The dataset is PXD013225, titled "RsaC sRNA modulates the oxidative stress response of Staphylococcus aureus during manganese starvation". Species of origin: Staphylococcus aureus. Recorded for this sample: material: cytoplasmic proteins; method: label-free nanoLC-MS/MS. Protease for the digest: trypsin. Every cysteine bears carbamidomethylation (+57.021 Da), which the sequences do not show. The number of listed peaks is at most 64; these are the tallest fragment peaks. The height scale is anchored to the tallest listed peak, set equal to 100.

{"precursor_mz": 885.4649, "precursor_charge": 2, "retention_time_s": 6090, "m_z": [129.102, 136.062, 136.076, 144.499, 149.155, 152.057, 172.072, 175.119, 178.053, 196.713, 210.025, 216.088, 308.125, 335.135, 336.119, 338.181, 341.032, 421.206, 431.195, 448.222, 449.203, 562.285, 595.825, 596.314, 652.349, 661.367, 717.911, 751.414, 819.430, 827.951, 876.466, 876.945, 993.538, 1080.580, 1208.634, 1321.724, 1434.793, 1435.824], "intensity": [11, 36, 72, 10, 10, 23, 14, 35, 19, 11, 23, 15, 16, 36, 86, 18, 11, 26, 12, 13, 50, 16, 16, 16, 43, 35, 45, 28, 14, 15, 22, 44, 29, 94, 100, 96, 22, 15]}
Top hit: N(+0.98)GYILQSNKVSNIYR 95%
Modifications: deamidation on N1 | Intensity explained: 79% | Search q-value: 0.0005 | Observed mass: 1768.915 Da | Residues whose order the peaks leave open: G2-Y3, N8-K9, S11-I13
Marked peaks: Imm-Y (136.076); y1 (175.119); a3 (308.125); b3 (336.119); y2 (338.181); a4 (421.206); b4-H2O (431.195); b4 (449.203); b5 (562.285); y10-H2O 2+ (595.825); y10-NH3 2+ (596.314); y5 (652.349); y11 2+ (661.367); y12 2+ (717.911); y6 (751.414); y14-NH3 2+ (819.430); y14 2+ (827.951); precursor-H2O 2+ (876.466); precursor-NH3 2+ (876.945); y8 (993.538); y9 (1080.580); y10 (1208.634); y11 (1321.724); y12 (1434.793)